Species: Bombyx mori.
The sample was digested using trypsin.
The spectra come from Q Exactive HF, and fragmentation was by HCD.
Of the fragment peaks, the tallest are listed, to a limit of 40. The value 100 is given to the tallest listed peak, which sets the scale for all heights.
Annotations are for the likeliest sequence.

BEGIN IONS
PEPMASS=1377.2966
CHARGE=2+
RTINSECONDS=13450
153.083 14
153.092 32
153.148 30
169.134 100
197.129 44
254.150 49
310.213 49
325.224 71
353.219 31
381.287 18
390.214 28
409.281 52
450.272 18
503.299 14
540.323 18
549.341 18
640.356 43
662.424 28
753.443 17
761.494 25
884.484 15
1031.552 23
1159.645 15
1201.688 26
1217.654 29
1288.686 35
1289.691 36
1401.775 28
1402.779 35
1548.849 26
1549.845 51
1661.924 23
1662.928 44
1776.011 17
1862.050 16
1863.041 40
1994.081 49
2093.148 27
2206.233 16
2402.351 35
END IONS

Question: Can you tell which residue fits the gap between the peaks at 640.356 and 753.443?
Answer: gap=113.087; residue=leucine or isoleucine (L/I); residue mass=113.084

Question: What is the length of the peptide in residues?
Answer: Peptide length = 25 residues.

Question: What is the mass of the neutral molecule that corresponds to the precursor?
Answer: The m/z less the proton mass (1.00728), all multiplied by 2, is 2752.579 Da.

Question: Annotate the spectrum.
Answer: 390.214 y3 | 503.299 y4 | 640.356 y5 | 753.443 y6 | 884.484 y7 | 1031.552 y8 | 1217.654 y10 | 1288.686 y11 | 1401.775 y12 | 1548.849 y13 | 1661.924 y14 | 1862.050 y16 | 254.150 b3 | 353.219 b4 | 450.272 b5 | 549.341 b6 | 662.424 b7 | 761.494 b8 | 325.224 a4 | 310.213 internal PVL | 409.281 internal VPVL | 540.323 internal PVLVM | 1289.691 y11 isotope | 1402.779 y12 isotope | 1662.928 y14 isotope

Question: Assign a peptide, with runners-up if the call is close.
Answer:
1) VGPVPVLVMSLLFIASVFMLHIWGK (99%)

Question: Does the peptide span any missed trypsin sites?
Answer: None present.

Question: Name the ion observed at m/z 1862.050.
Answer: Assignment for m/z 1862.050: y16, i.e. the last 16 residues (SLLFIASVFMLHIWGK), charge 1+.